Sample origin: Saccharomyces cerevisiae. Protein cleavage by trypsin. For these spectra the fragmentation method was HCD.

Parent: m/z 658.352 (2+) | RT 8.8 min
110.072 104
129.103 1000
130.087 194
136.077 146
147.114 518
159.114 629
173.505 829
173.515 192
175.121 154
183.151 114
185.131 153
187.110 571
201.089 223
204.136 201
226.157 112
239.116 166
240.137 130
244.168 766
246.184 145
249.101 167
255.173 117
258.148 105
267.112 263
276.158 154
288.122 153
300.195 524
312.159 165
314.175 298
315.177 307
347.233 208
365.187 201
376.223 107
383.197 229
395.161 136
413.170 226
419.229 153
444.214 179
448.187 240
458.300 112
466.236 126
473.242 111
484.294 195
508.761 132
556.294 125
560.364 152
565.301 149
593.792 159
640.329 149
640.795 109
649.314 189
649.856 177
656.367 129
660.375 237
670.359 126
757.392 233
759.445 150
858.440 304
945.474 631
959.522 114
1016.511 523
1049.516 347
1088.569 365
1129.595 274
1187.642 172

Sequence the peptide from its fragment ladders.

The precursor m/z of 658.352 at charge 2+ translates to a neutral mass of 1314.689 Da.

y-ion ladder, read starting at the C-terminus, from H2O plus a proton (19.018):
y1 147.114: +128.096 = K
y2 246.184: +99.070 = V
y3 347.233: +101.049 = T
y4 484.294: +137.061 = H
y(n) 670.359: +186.065 = a gap that fits W, or A + D, or E + G (order open)
y(n) 757.392: +87.033 = S
y(n) 858.440: +101.048 = T
y(n) 945.474: +87.034 = S
y(n) 1016.511: +71.037 = A
y(n) 1129.595: +113.084 = L/I
Whole peptide (MH+) minus the last y ion: 186.10 = a gap that fits S + V (order open)

b fragments, read from the N-terminus, starting with one proton (1.007):
b2 187.110: +186.103 = a gap that fits S + V (order open)
b3 300.195: +113.085 = L/I

Combined: <gap 186.103>LASTS<gap 186.065>HTVK. These steps give only the mass of each gap. Any L could be I.

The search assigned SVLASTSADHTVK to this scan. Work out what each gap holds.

SV accounts for the 186.103 gap (calc. 186.100).
AD accounts for the 186.065 gap (calc. 186.064).
Peptide mass: 1314.678 Da (calculated).

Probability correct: 99%
Assigned peaks: 110.072: imm. H; 129.103: y1-H2O; 130.087: y1-NH3; 147.114: y1; 159.114: a2; 187.110: b2; 246.184: y2; 300.195: b3; 347.233: y3; 473.242: y9^2; 484.294: y4; 508.761: y10^2; 556.294: y11-H2O^2; 565.301: y11^2; 670.359: y6; 757.392: y7; 858.440: y8; 945.474: y9; 1016.511: y10; 1129.595: y11